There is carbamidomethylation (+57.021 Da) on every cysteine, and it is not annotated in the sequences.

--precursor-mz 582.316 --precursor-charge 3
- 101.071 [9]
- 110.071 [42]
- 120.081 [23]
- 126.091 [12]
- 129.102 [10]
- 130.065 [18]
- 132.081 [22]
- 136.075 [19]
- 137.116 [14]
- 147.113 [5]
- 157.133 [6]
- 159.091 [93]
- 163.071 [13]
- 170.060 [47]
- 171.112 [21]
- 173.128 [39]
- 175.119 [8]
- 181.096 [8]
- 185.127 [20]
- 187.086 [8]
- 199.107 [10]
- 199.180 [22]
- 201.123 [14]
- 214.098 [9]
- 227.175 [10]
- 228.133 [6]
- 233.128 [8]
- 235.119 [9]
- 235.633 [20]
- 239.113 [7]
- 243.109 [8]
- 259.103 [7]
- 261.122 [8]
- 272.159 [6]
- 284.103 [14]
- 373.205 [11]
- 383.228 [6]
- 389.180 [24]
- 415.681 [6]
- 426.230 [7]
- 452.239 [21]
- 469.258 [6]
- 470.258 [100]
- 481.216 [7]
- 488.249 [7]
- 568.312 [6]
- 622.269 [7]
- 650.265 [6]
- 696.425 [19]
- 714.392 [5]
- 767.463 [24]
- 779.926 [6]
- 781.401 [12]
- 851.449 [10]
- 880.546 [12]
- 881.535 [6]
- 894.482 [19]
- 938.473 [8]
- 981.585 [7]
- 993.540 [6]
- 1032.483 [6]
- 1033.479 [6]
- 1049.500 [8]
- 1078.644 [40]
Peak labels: 185.127: y1 +R[+10.0083], 272.159: y2 +S, 373.205: y3 +T, 470.258: y4 +P, 235.633: y4^2, 696.425: y6 +IL, 767.463: y7 +A, 880.546: y8 +I, 981.585: y9 +T, 1078.644: y10 +P, 779.926: y14^2, 714.392: y13-NH3^2, 284.103: b2-NH3, 650.265: b5-NH3, 1032.483: b9-NH3, 171.112: internal PT-CO, 181.096: internal PT-H2O, 199.107: internal PT, 199.180: internal IL-CO, 227.175: internal IL, 235.119: internal HP, 239.113: internal TH, 243.109: internal NQ, 383.228: internal PTIA, 481.216: internal NQTH, 101.071: immonium Q, 110.071: immonium H, 159.091: immonium W, 1033.479: b9-NH3+i
Assignment: WNQTHPTIAILPTSR[+10.0083] (prob. 99%)
Modified residues: a heavy SILAC label on R15; Formula: C72[13C]6H123N19[15N]4O22; Monoisotopic mass: 1743.9296 Da; Protein match: 5' exonuclease Apollo (DCLRE1B, Q9H816); Residues: 245-259; Taxon: Homo sapiens; Measured neutral mass: 1743.926 Da; Residues whose order the peaks leave open: N2-H5

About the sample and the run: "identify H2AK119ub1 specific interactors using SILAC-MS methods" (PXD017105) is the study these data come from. The sample was taken from Homo sapiens. Conditions of this sample: strain: HEK293T; material: nuclear extract pull-down; extract: mononucleosome pull-down, in-gel digest; bait: H2AK119ub1 mononucleosome and unmodified H2A mononucleosome mixed. For digestion, trypsin was used. The peptide ions were fragmented by HCD; the mass spectrometer was Q Exactive.